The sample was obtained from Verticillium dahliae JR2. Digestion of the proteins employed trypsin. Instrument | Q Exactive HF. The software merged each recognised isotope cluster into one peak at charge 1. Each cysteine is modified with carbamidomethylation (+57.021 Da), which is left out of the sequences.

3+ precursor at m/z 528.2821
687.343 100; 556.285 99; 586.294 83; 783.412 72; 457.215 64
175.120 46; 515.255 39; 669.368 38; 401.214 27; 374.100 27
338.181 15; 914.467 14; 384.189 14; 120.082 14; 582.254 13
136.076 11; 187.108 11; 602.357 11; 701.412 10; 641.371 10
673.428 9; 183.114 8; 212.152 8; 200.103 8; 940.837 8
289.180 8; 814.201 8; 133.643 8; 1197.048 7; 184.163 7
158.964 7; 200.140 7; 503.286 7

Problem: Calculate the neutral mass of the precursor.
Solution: M = (m/z − 1.00728) × 3 = 1581.824 Da.

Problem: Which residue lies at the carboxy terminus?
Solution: Arginine (R)

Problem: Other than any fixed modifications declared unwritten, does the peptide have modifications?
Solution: No.

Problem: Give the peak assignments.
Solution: 175.12 = y1 +R | 401.21 = y3 +PE | 515.26 = y4 +N | 586.29 = y5 +A | 687.34 = y6 +T | 914.47 = y8 +NL | 457.22 = b4 | 556.29 = b5 +V | 669.37 = b6 +L | 783.41 = b7 +N | 384.19 = y3-NH3 | 641.37 = a6

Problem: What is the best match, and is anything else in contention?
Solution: RQGDVLNLTANPER 99%

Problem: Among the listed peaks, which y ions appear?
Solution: y1, y3, y4, y5, y6 and y8.

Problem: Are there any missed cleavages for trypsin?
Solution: 1, after R1.